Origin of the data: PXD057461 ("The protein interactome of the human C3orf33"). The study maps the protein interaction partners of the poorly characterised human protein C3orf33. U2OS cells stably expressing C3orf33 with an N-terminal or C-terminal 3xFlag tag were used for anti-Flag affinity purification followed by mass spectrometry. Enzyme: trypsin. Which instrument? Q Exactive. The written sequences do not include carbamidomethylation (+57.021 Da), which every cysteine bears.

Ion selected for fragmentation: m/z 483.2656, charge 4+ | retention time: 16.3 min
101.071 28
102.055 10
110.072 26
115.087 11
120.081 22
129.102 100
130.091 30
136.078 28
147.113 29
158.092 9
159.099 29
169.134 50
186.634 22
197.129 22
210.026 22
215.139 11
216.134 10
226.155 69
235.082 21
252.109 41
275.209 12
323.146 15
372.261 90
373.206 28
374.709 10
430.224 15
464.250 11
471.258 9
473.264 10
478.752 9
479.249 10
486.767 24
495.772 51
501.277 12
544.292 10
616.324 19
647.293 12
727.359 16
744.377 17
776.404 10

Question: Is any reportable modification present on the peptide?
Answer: No, there is none to report.

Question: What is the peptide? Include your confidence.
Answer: NHAEKPVTLPVQEDPKK (0.99)

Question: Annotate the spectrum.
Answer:
mz,ion
101.071,imm. Q
102.055,imm. E
110.072,imm. H
129.102,y1-H2O
147.113,y1
169.134,PV-CO internal
186.634,y3(2+)
197.129,PV internal
215.139,TL internal
226.155,KP internal
235.082,b2-NH3
252.109,b2
275.209,y2
323.146,b3
372.261,y3
430.224,b8-H2O(2+)
486.767,b9-H2O(2+)
495.772,b9(2+)
544.292,b10(2+)
616.324,y5
727.359,y6-NH3
776.404,b7